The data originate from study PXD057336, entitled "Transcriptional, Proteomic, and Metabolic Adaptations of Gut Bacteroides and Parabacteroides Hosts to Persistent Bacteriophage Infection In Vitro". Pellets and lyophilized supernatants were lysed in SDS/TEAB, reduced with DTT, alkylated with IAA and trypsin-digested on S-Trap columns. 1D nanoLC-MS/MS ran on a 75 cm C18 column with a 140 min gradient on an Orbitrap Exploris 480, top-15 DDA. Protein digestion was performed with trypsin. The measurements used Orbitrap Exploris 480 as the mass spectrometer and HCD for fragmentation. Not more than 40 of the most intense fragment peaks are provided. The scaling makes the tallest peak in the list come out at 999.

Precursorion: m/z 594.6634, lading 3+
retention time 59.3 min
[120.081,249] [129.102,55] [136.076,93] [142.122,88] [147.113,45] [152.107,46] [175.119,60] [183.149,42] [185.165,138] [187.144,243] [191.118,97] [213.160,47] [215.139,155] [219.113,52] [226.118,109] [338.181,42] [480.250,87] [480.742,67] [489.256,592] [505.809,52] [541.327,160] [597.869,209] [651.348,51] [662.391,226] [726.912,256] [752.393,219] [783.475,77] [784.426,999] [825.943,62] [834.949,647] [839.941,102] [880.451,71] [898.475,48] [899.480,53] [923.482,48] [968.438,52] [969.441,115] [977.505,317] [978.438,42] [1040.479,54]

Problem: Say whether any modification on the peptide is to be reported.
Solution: No, there is none to report.

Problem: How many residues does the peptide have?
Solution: Peptide length = 16 residues.

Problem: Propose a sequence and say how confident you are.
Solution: LTDEELAARPITPVTR
Posterior probability: 0.99

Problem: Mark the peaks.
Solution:
175.119,y1
187.144,a2
215.139,b2
505.809,y9^2
541.327,y10^2
597.869,y11^2
662.391,y12^2
726.912,y13^2
783.475,y7
784.426,y14^2
825.943,y15-18^2
834.949,y15^2
Likely also present: VIPQTLAEYR, 2+, precursor 595.33. Ions: b2 213.160, y2 338.181, y5 651.348, y6 752.393, y7 880.451, y8 977.505